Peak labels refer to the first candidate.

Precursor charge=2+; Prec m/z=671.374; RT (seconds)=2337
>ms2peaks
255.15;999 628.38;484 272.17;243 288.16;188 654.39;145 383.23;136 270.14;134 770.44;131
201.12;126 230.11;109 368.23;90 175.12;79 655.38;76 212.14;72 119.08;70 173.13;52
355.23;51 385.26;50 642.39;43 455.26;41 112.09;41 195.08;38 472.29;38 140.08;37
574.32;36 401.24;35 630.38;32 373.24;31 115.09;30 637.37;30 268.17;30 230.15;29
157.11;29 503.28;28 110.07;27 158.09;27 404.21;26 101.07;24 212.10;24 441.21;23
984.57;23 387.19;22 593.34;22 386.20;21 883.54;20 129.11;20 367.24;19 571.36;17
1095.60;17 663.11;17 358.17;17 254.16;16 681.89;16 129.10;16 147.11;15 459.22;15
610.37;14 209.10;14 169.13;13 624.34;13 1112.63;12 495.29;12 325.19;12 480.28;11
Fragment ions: y7+ = 770.44; b2+ = 230.11; y6-H2O+ = 655.38; y5+ = 574.32; y4+ = 503.28; y3+ = 404.21; imm. Q = 101.07; b2-H2O+ = 212.10; b4-H2O+ = 441.21; y9+ = 984.57; y3-NH3+ = 387.19; y3-H2O+ = 386.20; y10-NH3+ = 1095.60; b3+ = 358.17; y1-H2O+ = 129.10; y1+ = 147.11; b4+ = 459.22; y10+ = 1112.63
Suggested sequence: TQQTLPVAVQEK (fairly high, 90%)
Modified residues: none | Formula: C58H100N16O20 | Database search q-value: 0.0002 | Order taken from the database: T1-Q2, P6-V7, Q10-E11

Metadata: Digest: trypsin. Tandem mass spectra were obtained on Q Exactive HF by means of HCD fragmentation.